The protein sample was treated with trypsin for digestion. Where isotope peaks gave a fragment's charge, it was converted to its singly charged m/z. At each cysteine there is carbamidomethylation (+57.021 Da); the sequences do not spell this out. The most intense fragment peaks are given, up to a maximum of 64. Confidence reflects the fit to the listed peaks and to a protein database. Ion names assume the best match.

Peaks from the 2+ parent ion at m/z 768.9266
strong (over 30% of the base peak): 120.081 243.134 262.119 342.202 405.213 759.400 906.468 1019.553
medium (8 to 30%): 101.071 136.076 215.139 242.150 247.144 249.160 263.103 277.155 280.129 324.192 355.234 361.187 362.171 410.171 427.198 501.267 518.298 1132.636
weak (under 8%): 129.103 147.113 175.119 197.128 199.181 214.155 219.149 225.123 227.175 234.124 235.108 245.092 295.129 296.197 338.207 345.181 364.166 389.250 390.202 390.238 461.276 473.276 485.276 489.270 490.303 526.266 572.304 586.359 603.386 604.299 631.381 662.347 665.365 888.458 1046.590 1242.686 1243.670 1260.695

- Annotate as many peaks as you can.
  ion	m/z
y1	175.119
y3	389.250
y6	662.347
y7	759.400
y8	906.468
y10	1132.636
y11	1260.695
b2	277.155
b3	405.213
b4	518.298
b5	631.381
b9	1019.553
y8-H2O	888.458
y11-H2O	1242.686
b4-NH3	501.267
b11-H2O	1243.670
a2	249.160
a4	490.303
a5	603.386
int. LT-H2O	197.128
int. LL-CO	199.181
int. LQ-CO	214.155
int. LT	215.139
int. EL-H2O	225.123
int. LL	227.175
int. LQ	242.150
int. EL	243.134
int. LQL	355.234
immonium Q	101.071
immonium F	120.081
immonium Y	136.076

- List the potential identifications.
  YLQLLFPGSELTR, probability 0.99

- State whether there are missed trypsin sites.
  None were missed.

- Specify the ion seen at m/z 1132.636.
  Identity of m/z 1132.636: y10 - the last 10 residues (LLFPGSELTR), charge 1+.